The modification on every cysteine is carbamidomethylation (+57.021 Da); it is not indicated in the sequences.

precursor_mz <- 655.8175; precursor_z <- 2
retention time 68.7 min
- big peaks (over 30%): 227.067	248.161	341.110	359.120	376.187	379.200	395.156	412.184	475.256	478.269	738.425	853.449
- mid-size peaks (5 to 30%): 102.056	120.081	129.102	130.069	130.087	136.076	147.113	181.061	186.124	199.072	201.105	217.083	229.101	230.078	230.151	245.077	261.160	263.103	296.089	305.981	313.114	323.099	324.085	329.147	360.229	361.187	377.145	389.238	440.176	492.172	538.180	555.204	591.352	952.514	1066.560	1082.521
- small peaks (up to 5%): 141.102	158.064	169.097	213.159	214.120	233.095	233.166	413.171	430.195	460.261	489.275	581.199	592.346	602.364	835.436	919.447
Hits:
- EDNVDFIVMTK (very high, 99%)
Formula: C57H91N13O20S
Share of listed intensity explained: 72%
Cleavages seen: 9 of 10
From protein: Universal stress protein A (UspA) (CD630_08120, Q18A09)
Location: 96-106
Species: Clostridioides difficile
Fragment ions: 102.06 = a1, 120.08 = immonium F, 129.10 = y1-H2O, 130.09 = y1-NH3, 147.11 = y1, 186.12 = int(NV-CO), 213.16 = int(IV), 214.12 = int(NV), 217.08 = a2, 227.07 = b2-H2O, 230.08 = int(DN), 230.15 = y2-H2O, 233.10 = int(MT), 233.17 = int(FI-CO), 245.08 = b2, 248.16 = y2, 261.16 = int(FI), 263.10 = int(DF), 329.15 = int(DNV), 341.11 = b3-H2O, 359.12 = b3, 360.23 = int(FIV), 361.19 = y3-H2O, 376.19 = int(DFI), 379.20 = y3, 440.18 = b4-H2O, 460.26 = y4-H2O, 475.26 = int(VDFI), 478.27 = y4, 555.20 = b5-H2O, 591.35 = y5, 738.43 = y6, 835.44 = y7-H2O, 853.45 = y7, 952.51 = y8, 1066.56 = y9

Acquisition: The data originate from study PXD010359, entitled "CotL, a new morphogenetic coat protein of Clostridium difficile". Source organism: Clostridioides difficile 630. Sample conditions: strain: 630; material: spores; extract: total spore proteins, urea 8 M. The enzyme used for digestion was trypsin. The peptide ions were fragmented by HCD; the mass spectrometer was Q Exactive HF.